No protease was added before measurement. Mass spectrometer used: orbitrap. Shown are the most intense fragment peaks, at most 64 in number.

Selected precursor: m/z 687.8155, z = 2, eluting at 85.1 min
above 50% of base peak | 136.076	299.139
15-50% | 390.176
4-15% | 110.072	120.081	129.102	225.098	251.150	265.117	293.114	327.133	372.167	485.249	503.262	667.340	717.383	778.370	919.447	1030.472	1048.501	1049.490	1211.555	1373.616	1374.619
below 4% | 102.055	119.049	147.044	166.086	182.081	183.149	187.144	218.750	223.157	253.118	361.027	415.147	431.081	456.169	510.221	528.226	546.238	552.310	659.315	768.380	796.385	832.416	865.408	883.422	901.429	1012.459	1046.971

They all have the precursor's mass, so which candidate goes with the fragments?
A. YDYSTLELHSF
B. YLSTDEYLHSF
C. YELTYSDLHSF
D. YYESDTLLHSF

Option: D; peptide: YYESDTLLHSF. Series b and y, matched ions: 5 for A, 5 for B, 6 for C and 11 for D.

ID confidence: 99%
Identified fragments:
102.055 → imm E
110.072 → imm H
120.081 → imm F
136.076 → imm Y
166.086 → y1
223.157 → internal LH-CO
225.098 → internal HS
251.150 → internal LH
253.118 → y2
265.117 → internal YE-CO
293.114 → internal YE
299.139 → a2
327.133 → b2
372.167 → y3-H2O
390.176 → y3
456.169 → b3
485.249 → y4-H2O
503.262 → y4
717.383 → y6
832.416 → y7
901.429 → y8-H2O
919.447 → y8
1030.472 → y9-H2O
1048.501 → y9
1211.555 → y10
1374.619 → precursor